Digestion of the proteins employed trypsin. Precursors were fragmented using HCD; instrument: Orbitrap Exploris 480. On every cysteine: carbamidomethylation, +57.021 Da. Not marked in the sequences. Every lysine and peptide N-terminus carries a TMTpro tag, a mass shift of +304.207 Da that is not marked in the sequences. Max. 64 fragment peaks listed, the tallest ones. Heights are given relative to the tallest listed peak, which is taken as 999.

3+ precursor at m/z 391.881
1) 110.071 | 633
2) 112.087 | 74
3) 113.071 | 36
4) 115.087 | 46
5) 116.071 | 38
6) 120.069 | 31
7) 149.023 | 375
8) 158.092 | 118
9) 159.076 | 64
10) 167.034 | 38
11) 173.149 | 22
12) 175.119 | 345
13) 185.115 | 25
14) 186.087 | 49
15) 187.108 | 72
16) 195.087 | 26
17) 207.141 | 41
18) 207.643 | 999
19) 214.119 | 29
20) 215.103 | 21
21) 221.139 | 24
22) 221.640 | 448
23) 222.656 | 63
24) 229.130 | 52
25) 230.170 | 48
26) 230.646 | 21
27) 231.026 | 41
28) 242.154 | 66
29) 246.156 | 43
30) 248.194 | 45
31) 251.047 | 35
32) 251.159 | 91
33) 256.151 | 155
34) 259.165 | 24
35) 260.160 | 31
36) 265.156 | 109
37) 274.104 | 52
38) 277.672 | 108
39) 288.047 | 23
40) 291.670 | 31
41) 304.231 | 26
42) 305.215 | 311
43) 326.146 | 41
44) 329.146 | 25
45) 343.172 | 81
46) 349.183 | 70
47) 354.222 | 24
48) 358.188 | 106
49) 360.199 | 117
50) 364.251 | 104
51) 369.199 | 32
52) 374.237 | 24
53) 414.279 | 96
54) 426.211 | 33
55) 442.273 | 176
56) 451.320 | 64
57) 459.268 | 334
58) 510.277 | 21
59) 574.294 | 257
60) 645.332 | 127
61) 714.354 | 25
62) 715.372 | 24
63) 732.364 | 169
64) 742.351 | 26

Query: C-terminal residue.
R, arginine.

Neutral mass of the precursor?
The expression (m/z − 1.00728) × 3 evaluates to 1172.621 Da.

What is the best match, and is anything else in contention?
HSADVNAR
Certainty: firm, 99%
Runners-up: none found

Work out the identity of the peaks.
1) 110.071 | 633 imm(H)
2) 112.087 | 74 imm(R-NH3)
3) 113.071 | 36 unassigned
4) 115.087 | 46 unassigned
5) 116.071 | 38 unassigned
6) 120.069 | 31 unassigned
7) 149.023 | 375 unassigned
8) 158.092 | 118 y1-NH3+
9) 159.076 | 64 internal-SA
10) 167.034 | 38 unassigned
11) 173.149 | 22 unassigned
12) 175.119 | 345 y1+
13) 185.115 | 25 unassigned
14) 186.087 | 49 internal-NA
15) 187.108 | 72 internal-DV-CO
16) 195.087 | 26 unassigned
17) 207.141 | 41 unassigned
18) 207.643 | 999 unassigned
19) 214.119 | 29 internal-VN
20) 215.103 | 21 internal-DV
21) 221.139 | 24 unassigned
22) 221.640 | 448 b1++
23) 222.656 | 63 unassigned
24) 229.130 | 52 y2-NH3+
25) 230.170 | 48 unassigned
26) 230.646 | 21 unassigned
27) 231.026 | 41 unassigned
28) 242.154 | 66 unassigned
29) 246.156 | 43 y2+
30) 248.194 | 45 unassigned
31) 251.047 | 35 unassigned
32) 251.159 | 91 unassigned
33) 256.151 | 155 b2-H2O++
34) 259.165 | 24 unassigned
35) 260.160 | 31 unassigned
36) 265.156 | 109 b2++
37) 274.104 | 52 internal-SAD
38) 277.672 | 108 unassigned
39) 288.047 | 23 unassigned
40) 291.670 | 31 b3-H2O++
41) 304.231 | 26 unassigned
42) 305.215 | 311 intact tag
43) 326.146 | 41 unassigned
44) 329.146 | 25 internal-DVN
45) 343.172 | 81 y3-NH3+
46) 349.183 | 70 b4-H2O++
47) 354.222 | 24 unassigned
48) 358.188 | 106 b4++
49) 360.199 | 117 y3+
50) 364.251 | 104 unassigned
51) 369.199 | 32 unassigned
52) 374.237 | 24 unassigned
53) 414.279 | 96 a1+
54) 426.211 | 33 unassigned
55) 442.273 | 176 b1+
56) 451.320 | 64 unassigned
57) 459.268 | 334 y4+
58) 510.277 | 21 unassigned
59) 574.294 | 257 y5+
60) 645.332 | 127 y6+
61) 714.354 | 25 y7-H2O+
62) 715.372 | 24 b4+
63) 732.364 | 169 y7+
64) 742.351 | 26 unassigned

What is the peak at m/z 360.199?
m/z 360.199 is labelled y3+, which refers to the last 3 residues (NAR), charge 1+.

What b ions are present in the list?
b1, b2 and b4.

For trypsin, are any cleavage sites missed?
None present.

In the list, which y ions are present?
y1, y2, y3, y4, y5, y6 and y7.